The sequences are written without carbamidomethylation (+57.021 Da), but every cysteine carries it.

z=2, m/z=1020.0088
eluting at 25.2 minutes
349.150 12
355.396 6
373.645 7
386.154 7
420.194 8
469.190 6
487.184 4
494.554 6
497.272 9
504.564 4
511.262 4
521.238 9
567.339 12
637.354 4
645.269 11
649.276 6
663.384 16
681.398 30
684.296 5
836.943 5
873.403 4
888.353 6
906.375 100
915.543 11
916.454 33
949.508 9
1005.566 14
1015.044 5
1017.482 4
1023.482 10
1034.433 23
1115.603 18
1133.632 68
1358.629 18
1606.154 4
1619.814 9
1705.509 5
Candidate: LAPLATNPNLQPCQTASGW
Assignment confidence: 90%
Modifications: only the fixed ones
Calculated monoisotopic mass: 2037.9942 Da
Precursor mass error: +4.3 ppm
Share of listed intensity explained: 71%
Peptide ends: one end was not made by the enzyme
Order taken from the database: L1-T6, P8-L10, P12-Q14, S17-W19
Peak annotations: y3 at 349.15 | y4 at 420.19 | int(PLATN) at 497.27 | y5 at 521.24 | b6 at 567.34 | int(PCQTAS) at 645.27 | b7-H2O at 663.38 | b7 at 681.40 | y8-H2O at 888.35 | y8 at 906.38 | b10 at 1005.57 | y9 at 1034.43 | b11-H2O at 1115.60 | b11 at 1133.63 | y12 at 1358.63 | b15 at 1619.81

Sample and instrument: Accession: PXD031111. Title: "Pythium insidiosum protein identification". The sample was sourced from Pythium sp. PV So7. The sample: strain: Pi-S; material: cell-free culture filtrate; medium: Sabouraud dextrose broth; time: 7 days; treatment: 37 °C (body temperature). The proteins underwent trypsin digestion. MS instrument: Bruker Daltonics micrOTOF series.